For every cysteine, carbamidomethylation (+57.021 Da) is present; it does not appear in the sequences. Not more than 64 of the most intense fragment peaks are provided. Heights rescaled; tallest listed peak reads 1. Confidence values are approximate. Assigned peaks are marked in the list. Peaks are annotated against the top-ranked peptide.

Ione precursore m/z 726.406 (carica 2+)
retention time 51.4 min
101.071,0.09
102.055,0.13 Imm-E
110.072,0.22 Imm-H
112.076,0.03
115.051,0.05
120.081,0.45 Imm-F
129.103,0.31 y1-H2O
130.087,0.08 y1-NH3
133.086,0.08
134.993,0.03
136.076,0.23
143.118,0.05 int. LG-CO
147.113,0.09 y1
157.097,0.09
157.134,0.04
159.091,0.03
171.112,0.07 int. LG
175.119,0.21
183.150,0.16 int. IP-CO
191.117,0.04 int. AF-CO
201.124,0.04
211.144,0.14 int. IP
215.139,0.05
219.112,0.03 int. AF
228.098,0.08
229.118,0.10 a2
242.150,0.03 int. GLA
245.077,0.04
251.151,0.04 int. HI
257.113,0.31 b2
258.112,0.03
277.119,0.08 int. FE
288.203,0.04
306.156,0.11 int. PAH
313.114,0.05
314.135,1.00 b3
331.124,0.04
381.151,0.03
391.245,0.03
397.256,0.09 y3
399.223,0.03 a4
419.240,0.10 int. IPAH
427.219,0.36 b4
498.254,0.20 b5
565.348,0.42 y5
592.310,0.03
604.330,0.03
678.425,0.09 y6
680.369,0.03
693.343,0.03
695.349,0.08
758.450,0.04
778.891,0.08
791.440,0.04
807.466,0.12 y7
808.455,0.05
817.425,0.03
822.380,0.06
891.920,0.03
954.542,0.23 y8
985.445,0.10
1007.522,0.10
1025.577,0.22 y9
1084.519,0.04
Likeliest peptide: [Formyl]-DLGLAFEIPAHIK (90%)
Chemical formula: C68H106N16O19 | Theoretical neutral mass: 1450.7820 Da | Cleavages seen: 9 of 12 | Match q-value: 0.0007 | Observed mass: 1450.797 Da | Stretches of unproven order: D1-L2, P9-A10, H11-I12

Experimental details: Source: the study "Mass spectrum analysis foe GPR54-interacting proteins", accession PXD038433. Derived from Mus musculus. Conditions of this sample: strain: RAW264.7; material: macrophage cell line whole-cell lysate; time: 20 minutes; extract: anti-Gpr54 immunoprecipitation, on-bead tryptic digest. Proteins were proteolysed with trypsin. Fragment spectra were generated by HCD and measured on Q Exactive.